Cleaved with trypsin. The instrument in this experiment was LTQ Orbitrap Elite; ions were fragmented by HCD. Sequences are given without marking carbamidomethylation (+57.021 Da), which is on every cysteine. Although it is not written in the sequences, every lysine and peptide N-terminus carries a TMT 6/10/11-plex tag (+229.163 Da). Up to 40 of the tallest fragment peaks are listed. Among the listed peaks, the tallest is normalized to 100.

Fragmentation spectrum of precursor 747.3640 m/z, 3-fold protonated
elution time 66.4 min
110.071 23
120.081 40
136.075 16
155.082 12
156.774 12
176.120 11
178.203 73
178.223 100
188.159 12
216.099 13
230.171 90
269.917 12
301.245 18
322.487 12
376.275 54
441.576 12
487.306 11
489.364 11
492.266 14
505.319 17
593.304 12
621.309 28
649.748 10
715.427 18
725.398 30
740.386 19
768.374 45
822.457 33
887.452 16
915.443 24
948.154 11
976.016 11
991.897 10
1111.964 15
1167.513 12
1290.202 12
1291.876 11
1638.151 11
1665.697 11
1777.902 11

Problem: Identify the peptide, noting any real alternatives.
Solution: FDEFFSQGCAPGYEK
Probability correct: 0.99
Next best: nothing close

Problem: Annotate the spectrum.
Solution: [(120.081, "F immonium"), (136.075, "Y immonium"), (230.171, "intact tag"), (376.275, "y_1"), (487.306, "y_2-H2O"), (492.266, "b_2"), (505.319, "y_2"), (593.304, "a_3"), (621.309, "b_3"), (725.398, "y_4"), (740.386, "a_4"), (768.374, "b_4"), (822.457, "y_5"), (887.452, "a_5"), (915.443, "b_5")]

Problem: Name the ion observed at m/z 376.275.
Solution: At m/z 376.275: y_1, corresponding to the last residue (K), charge 1+.

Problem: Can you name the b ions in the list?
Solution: b2, b3, b4 and b5.

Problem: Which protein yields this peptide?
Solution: Serotransferrin (Tf, Q921I1), residues 498 to 512; number of other genes with the same peptide: 1.

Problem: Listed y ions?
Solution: y1, y2, y4 and y5.